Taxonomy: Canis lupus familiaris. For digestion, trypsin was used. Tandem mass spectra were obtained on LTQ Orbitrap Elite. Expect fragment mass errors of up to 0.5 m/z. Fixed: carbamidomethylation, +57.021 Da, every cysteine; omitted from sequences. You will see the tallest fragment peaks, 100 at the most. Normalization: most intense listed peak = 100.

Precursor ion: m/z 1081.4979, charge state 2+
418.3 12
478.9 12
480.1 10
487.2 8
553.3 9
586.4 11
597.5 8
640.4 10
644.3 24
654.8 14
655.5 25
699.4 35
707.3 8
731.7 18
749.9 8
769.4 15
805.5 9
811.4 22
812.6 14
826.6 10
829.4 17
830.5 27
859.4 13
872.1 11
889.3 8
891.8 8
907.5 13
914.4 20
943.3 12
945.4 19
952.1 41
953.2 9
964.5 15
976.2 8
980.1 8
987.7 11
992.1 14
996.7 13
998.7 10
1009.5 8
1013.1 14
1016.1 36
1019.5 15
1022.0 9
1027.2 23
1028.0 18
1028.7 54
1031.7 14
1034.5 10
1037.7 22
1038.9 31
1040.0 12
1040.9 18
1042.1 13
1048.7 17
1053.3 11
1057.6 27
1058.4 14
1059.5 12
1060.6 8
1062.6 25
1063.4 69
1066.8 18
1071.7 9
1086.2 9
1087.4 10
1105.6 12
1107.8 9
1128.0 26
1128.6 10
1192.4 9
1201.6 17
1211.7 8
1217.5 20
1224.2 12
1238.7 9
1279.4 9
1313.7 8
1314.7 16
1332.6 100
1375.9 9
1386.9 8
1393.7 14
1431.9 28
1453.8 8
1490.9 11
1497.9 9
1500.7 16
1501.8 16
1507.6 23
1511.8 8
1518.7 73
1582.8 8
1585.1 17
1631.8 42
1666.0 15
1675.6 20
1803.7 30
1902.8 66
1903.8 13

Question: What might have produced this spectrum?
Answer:
* CQEILSVDCSSNNPAQVQL [high, 99%]

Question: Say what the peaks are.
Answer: 487.2 [y4], 655.5 [y6], 769.4 [y7], 1057.6 [y10], 1217.5 [y11], 1332.6 [y12], 1518.7 [y14], 1631.8 [y15], 644.3 [b5], 830.5 [b7], 945.4 [b8], 1192.4 [b10], 1279.4 [b11], 1393.7 [b12], 1507.6 [b13], 1675.6 [b15], 1803.7 [b16], 1902.8 [b17], 707.3 [y13-H2O++], 1087.4 [b9-H2O], 1058.4 [y10 isotope], 1903.8 [b17 isotope]

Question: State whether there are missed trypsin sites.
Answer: No missed sites.